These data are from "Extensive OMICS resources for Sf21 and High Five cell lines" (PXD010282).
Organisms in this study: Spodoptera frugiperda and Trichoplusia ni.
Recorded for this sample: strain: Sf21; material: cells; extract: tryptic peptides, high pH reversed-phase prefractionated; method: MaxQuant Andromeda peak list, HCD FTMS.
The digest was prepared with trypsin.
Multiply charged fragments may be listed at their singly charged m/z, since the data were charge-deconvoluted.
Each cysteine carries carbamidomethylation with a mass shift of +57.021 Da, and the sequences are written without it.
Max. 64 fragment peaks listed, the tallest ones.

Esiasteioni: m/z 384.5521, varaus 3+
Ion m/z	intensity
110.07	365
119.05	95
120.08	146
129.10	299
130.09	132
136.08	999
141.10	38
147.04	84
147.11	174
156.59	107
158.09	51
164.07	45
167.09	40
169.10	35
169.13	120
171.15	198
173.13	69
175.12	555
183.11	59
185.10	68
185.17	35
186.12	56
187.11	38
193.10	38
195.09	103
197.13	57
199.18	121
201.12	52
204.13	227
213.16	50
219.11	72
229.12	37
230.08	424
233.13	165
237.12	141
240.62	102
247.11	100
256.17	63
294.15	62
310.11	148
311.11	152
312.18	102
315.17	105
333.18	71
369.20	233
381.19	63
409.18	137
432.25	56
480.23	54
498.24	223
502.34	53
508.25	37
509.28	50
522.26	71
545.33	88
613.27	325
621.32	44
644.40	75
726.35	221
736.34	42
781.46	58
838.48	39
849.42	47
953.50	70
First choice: VVDGHVLVEGK
Assignment confidence: 0.99
Modifications: none | Calculated mass: 1150.6346 Da | Intensity explained: 29% | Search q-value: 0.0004 | Residues whose order the peaks leave open: none
Peak identities: 110.07 immonium H; 129.10 y1-H2O; 130.09 y1-NH3; 147.11 y1; 167.09 y3²⁺; 171.15 a2; 186.12 y2-H2O; 187.11 y2-NH3; 204.13 y2; 310.11 internal DGH; 315.17 y3-H2O; 333.18 y3; 409.18 internal VDGH; 432.25 y4; 508.25 b5; 545.33 y5; 644.40 y6; 781.46 y7; 838.48 y8; 953.50 y9